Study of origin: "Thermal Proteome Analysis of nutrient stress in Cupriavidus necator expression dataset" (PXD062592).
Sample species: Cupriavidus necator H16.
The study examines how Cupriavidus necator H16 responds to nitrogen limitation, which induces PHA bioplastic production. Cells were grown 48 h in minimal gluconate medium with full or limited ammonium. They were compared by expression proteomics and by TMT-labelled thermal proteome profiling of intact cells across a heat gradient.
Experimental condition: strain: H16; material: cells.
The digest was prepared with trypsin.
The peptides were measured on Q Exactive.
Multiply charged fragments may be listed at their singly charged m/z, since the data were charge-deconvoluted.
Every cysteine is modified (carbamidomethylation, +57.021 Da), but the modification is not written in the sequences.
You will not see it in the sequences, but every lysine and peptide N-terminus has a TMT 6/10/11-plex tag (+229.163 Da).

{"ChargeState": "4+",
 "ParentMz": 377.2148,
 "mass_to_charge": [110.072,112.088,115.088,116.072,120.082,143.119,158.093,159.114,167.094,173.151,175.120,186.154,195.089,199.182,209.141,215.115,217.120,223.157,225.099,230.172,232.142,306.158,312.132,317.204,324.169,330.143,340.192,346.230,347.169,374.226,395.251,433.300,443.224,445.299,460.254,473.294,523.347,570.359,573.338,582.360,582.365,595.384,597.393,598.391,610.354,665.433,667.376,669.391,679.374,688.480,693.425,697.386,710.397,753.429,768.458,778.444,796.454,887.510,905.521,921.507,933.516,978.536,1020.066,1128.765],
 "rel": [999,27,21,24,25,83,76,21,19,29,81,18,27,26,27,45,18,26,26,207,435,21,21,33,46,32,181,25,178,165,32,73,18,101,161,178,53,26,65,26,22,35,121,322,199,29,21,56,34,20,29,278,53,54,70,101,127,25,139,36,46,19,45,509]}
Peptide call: SGVHSVHIIDGR (prob. 0.99)
Modifications: only the fixed ones; Error: -0.8 ppm; Bonds covered: 11 of 11; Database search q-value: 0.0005; Precursor neutral mass: 1504.830 Da
Peak annotations: Imm-H (110.072), y2 (232.142), b5 (697.386), whole tag (230.172), b4 (610.354), b5-H2O²⁺ (340.192), y3 (347.169), b3 (473.294), b2 (374.226), y4 (460.254), a7 (905.521), b6 (796.454), a3 (445.299), b6-H2O (778.444), y1 (175.120), y1-NH3 (158.093), a6 (768.458), y5 (573.338), a5 (669.391), prec²⁺ (753.429), y6 (710.397), internal VHS (324.169), b7 (933.516), y2-NH3 (215.115), b5-H2O (679.374), b1 (317.204), y3-NH3 (330.143), Imm-R-NH3 (112.088), internal HS (225.099), a4 (582.360), a2 (346.230), internal VHS-H2O (306.158), y4-NH3 (443.224)